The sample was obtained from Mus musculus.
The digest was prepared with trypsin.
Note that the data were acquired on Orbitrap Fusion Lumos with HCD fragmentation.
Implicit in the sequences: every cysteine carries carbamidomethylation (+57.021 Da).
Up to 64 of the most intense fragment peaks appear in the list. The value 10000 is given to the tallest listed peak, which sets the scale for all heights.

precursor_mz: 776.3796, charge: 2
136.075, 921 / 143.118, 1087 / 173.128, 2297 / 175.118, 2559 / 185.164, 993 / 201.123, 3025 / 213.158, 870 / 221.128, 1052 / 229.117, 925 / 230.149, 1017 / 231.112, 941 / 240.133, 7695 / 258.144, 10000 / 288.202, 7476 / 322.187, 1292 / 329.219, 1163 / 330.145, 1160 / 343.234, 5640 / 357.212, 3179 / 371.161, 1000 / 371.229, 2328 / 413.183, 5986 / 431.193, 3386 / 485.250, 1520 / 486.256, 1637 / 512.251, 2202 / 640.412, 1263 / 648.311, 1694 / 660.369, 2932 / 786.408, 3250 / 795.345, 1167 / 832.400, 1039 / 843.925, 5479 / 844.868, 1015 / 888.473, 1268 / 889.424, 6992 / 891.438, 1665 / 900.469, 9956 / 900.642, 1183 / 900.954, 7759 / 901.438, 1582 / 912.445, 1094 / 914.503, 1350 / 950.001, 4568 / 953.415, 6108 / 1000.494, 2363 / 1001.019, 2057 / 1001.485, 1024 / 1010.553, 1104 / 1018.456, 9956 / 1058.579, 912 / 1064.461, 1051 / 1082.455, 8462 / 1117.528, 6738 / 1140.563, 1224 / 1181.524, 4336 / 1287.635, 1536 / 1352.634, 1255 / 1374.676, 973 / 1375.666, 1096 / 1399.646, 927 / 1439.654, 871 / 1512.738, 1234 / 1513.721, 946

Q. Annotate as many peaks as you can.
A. 175.118 [y1 +R] | 322.187 [y2 +F] | 485.250 [y3 +Y] | 648.311 [y4 +Y] | 795.345 [y5 +M(+15.99)] | 953.415 [y7 +GT] | 1082.455 [y8 +E] | 1181.524 [y9 +V] | 201.123 [b2 +IS] | 258.144 [b3 +G] | 371.229 [b4 +L] | 832.400 [y6-CH4SO] | 1018.456 [y8-CH4SO] | 1117.528 [y9-CH4SO] | 1287.635 [y11-CH4SO] | 240.133 [b3-H2O] | 173.128 [a2] | 230.149 [a3] | 343.234 [a4] | 357.212 [internal SGLV] | 136.075 [imm. Y]

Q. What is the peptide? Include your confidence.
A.
1) ISGLVEGTM(+15.99)YYFR: high, 99%

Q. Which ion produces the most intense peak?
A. That's b3 at m/z 258.144, in other words the first 3 residues (ISG), charge 1+.

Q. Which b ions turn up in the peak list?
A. b2, b3 and b4.